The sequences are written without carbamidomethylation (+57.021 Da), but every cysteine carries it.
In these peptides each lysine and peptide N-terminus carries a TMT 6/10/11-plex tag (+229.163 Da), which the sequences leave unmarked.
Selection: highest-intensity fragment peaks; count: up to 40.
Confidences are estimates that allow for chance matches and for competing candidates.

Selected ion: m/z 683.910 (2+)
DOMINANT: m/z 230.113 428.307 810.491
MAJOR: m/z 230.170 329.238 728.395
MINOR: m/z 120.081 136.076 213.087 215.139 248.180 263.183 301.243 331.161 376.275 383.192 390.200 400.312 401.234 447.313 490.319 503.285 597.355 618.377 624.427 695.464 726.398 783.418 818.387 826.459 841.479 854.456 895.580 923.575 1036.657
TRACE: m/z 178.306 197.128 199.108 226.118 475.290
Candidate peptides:
1) VVPVADIITPN - 99%
PTMs: only the fixed ones; Matched intensity: 69%; Source protein: Pyridoxal kinase (Pdxk, Q8K183); Species: Mus musculus; Precursor neutral mass: 1365.805 Da; Stretches of unproven order: P3-V4, P10-N11
Labelled peaks: 810.491 is b6 | 230.113 is y2 | 428.307 is b2 | 329.238 is b1 | 230.170 is intact tag | 923.575 is b7 | 624.427 is b4 | 213.087 is y2-NH3 | 383.192 is int(PVAD) | 301.243 is a1 | 1036.657 is b8 | 331.161 is y3 | 400.312 is a2 | 695.464 is b5 | 215.139 is int(IT) | 895.580 is a7 | 197.128 is int(VP) | 199.108 is int(TP)

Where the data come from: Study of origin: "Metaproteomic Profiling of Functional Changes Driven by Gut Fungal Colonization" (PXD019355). The sample comes from Mus musculus. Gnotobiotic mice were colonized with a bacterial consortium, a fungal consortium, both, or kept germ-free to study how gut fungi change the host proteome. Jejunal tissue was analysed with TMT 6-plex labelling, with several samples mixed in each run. Conditions of this sample: material: jejunal tissue. Proteins were cut into peptides with trypsin. For these measurements the instrument was Orbitrap Fusion Lumos and fragmentation was done by HCD.